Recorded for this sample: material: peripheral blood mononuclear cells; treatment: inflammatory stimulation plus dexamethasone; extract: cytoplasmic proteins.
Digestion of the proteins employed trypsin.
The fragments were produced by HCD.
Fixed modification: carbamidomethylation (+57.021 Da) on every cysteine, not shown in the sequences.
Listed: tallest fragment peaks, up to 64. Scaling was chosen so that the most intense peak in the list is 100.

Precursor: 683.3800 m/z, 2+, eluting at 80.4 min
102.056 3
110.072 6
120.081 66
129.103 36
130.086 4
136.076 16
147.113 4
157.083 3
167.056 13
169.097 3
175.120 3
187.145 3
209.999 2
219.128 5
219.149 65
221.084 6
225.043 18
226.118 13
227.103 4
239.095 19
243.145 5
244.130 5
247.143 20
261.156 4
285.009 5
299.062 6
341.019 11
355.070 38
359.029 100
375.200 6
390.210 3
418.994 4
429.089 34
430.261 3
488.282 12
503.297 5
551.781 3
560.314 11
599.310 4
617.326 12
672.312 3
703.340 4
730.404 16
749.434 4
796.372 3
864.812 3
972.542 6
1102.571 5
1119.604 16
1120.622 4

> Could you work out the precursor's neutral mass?
The value is 1364.745 Da, the product of (m/z − 1.00728) and 2.

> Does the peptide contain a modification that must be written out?
No, none to report.

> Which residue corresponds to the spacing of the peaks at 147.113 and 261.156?
Subtraction gives 114.043, which matches the residue mass of asparagine (N) (114.043).

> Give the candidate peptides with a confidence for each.
FVFNKIEINNK
ID confidence: 99%

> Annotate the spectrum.
147.113 is y1 +K, 261.156 is y2 +N, 375.200 is y3 +N, 488.282 is y4 +I, 617.326 is y5 +E, 730.404 is y6 +I, 972.542 is y8 +NK, 1119.604 is y9 +F, 560.314 is y9(2+), 247.143 is b2 +FV, 749.434 is b6, 129.103 is y1-H2O, 130.086 is y1-NH3, 243.145 is y2-H2O, 244.130 is y2-NH3, 599.310 is y5-H2O, 1102.571 is y9-NH3, 219.149 is a2, 390.210 is FNK internal, 503.297 is FNKI internal, 102.056 is immonium E, 120.081 is immonium F

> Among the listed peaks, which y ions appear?
y1, y2, y3, y4, y5, y6, y8 and y9.

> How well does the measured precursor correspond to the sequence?
The calculated m/z equals 683.3799; accordingly, the error equals +0.2 ppm.

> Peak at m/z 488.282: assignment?
Peak m/z 488.282 -> y4: the last 4 residues (INNK), charge 1+.

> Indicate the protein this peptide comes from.
Interleukin-1 beta (IL1B, P01584), residues 215 to 225.